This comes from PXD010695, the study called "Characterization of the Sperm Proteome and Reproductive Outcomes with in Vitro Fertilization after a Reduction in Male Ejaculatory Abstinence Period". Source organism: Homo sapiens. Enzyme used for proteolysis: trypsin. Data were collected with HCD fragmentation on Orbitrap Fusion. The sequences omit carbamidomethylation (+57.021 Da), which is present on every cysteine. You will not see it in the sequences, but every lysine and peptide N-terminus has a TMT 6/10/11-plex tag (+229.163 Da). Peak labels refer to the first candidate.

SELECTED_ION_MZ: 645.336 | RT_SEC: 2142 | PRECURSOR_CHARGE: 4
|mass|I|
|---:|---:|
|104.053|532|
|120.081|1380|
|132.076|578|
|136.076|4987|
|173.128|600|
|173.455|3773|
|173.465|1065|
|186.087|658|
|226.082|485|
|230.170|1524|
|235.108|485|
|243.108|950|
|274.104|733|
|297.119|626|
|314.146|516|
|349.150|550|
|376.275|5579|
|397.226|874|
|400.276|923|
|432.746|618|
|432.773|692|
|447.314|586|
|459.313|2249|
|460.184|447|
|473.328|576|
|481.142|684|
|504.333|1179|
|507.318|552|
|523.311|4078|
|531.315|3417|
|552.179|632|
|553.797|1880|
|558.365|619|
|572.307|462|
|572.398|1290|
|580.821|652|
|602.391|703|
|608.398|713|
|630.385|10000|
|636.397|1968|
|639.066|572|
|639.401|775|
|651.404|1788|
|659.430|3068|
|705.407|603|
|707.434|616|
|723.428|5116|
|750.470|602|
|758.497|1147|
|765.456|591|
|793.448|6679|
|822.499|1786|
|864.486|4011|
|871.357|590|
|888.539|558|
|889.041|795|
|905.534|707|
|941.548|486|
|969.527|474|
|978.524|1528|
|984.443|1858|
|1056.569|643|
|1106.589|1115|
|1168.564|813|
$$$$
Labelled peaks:
y1: 376.275
y2: 523.311
y3: 636.397
y4: 723.428
y5: 822.499
y6: 969.527
b2: 400.276
b3: 531.315
b4: 630.385
b5: 793.448
b6: 864.486
b7: 978.524
b8: 1106.589
y2-CH4SO: 459.313
y3-CH4SO: 572.398
y4-CH4SO: 659.430
y5-CH4SO: 758.497
y6-CH4SO: 905.534
a4: 602.391
a5: 765.456
int AN: 186.087
int YA: 235.108
int NQ: 243.108
int ASD: 274.104
int ANQ: 314.146
int YAN: 349.150
int SDMM(ox): 481.142
imm(M): 104.053
imm(Y): 136.076
whole tag: 230.170
Peptide candidates:
1. GLMVYANQVASDMM(ox)VSLM(ox)K (medium)
2. GLMVYANQVASDM(ox)MVSLM(ox)K (very low)
Species: Homo sapiens; Neutral mass: 2577.315 Da